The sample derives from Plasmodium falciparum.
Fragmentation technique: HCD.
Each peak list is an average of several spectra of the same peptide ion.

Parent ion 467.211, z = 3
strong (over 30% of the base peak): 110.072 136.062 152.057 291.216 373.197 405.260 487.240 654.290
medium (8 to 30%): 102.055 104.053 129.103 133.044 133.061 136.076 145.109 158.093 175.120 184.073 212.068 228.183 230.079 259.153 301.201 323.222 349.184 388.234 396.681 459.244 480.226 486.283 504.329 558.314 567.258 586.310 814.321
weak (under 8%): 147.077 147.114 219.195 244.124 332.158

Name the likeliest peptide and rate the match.
(+144.10)-NNNVC(+57.02)SSMSSR (99%)

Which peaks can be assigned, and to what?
{"104.053": "immonium M", "133.044": "immonium C(cam)", "145.109": "intact tag", "158.093": "y1-17", "175.120": "y1", "259.153": "b1", "332.158": "y3-17", "349.184": "y3", "373.197": "b2", "459.244": "a3", "480.226": "y4", "487.240": "b3", "558.314": "a4", "567.258": "y5", "586.310": "b4", "654.290": "y6", "814.321": "y7"}

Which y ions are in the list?
y1, y3, y4, y5, y6 and y7.